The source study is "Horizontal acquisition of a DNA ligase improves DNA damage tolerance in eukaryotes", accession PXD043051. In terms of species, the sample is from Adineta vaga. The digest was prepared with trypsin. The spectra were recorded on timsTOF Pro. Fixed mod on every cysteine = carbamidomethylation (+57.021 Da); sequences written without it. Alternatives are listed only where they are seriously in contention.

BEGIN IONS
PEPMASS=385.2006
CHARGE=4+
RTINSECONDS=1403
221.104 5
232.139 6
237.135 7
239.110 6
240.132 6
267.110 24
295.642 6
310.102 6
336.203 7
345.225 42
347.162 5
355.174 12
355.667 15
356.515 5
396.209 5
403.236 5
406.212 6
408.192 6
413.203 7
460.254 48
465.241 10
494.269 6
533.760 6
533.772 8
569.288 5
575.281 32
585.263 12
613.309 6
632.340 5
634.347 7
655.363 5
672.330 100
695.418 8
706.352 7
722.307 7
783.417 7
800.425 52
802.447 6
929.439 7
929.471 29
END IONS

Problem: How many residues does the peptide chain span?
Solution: Peptide length = 13 residues.

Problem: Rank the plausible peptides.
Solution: CLVVHEKPDDLGR
Match confidence: secure
Also possible: none

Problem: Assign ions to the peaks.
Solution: 232.139 y2+, 345.225 y3+, 460.254 y4+, 575.281 y5+, 672.330 y6+, 800.425 y7+, 929.471 y8+, 465.241 y8++, 533.772 y9++, 355.174 b3-H2O+, 237.135 internal-VH, 267.110 internal-HE, 336.203 internal-VVH

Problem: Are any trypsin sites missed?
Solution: Missed cleavages: none.

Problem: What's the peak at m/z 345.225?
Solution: The peak at m/z 345.225 belongs to y3+, i.e. the last 3 residues (LGR), charge 1+.